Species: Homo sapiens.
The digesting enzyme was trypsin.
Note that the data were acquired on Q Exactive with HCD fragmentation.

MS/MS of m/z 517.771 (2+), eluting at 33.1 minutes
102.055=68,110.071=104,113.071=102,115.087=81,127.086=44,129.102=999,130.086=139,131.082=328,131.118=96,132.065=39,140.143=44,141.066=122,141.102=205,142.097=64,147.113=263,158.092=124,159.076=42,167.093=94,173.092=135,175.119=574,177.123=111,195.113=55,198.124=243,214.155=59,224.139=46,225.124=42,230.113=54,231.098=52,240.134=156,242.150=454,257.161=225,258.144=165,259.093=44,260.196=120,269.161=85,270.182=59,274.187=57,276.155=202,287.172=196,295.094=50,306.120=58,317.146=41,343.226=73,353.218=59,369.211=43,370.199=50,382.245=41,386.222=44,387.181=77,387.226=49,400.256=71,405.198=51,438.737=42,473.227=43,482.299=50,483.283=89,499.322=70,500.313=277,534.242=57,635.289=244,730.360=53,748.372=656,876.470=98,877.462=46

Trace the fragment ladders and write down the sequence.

The precursor m/z of 517.771 at charge 2+ translates to a neutral mass of 1033.527 Da.

y-ion series, C-terminus onward, starting at 19.018 (water plus a proton):
y1 147.113: +128.095 = K
y2 276.155: +129.042 = E
y3 405.198: +129.043 = E
y4 534.242: +129.044 = E
y5 635.289: +101.047 = T
y6 748.372: +113.083 = L/I
y7 876.470: +128.098 = K
Step from the last y ion to MH+: 158.06 = T with the terminal +57.02

From a start of one proton (1.007), the b ions read from the N-terminal end:
b1 159.076: +158.069 = T with the terminal +57.02
b2 287.172: +128.096 = K
b3 400.256: +113.084 = L/I

The assignment is (cam)-TKLTEEEK, and calculation gives its mass as 1033.529 Da. Telling L from I takes more than these masses.

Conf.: 0.85
Fragment assignments: Imm-E = 102.055, y1-H2O+ = 129.102, y1-NH3+ = 130.086, a1+ = 131.082, y1+ = 147.113, b1+ = 159.076, b4-H2O++ = 242.150, y2-H2O+ = 258.144, b2-H2O+ = 269.161, y2+ = 276.155, b2+ = 287.172, b3-H2O+ = 382.245, b3+ = 400.256, y3+ = 405.198, y7++ = 438.737, int(LTEE) = 473.227, y4+ = 534.242, y5+ = 635.289, y6-H2O+ = 730.360, y6+ = 748.372, y7+ = 876.470